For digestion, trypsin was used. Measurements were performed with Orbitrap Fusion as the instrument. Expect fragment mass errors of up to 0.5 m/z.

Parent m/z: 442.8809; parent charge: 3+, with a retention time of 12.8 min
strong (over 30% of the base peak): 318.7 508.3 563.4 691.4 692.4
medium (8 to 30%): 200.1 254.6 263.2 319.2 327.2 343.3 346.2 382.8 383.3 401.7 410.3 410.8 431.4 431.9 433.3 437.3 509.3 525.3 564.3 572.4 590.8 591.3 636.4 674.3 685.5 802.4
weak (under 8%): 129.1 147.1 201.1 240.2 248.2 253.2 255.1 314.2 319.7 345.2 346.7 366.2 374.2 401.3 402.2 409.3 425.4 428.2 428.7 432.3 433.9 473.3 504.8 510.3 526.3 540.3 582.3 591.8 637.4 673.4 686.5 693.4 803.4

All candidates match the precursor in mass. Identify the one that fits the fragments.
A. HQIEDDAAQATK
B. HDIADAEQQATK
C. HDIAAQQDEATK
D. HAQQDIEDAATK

The peptide is HDIAAQQDEATK (C).

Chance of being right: 99%
Assignments: 129.1 y1-H2O+, 147.1 y1+, 248.2 y2+, 253.2 b2+, 254.6 b5++, 318.7 b6++, 319.2 y3+, 346.2 y6++, 366.2 b3+, 382.8 b7++, 410.3 y7++, 431.4 b8-H2O++, 437.3 b4+, 504.8 b9++, 508.3 b5+, 509.3 b5+ isotope, 540.3 b10++, 563.4 y5+, 564.3 y5+ isotope, 590.8 b11++, 636.4 b6+, 637.4 b6+ isotope, 673.4 y6-H2O+, 674.3 y6-NH3+, 691.4 y6+, 692.4 y6+ isotope, 802.4 y7-NH3+, 803.4 y7-NH3+ isotope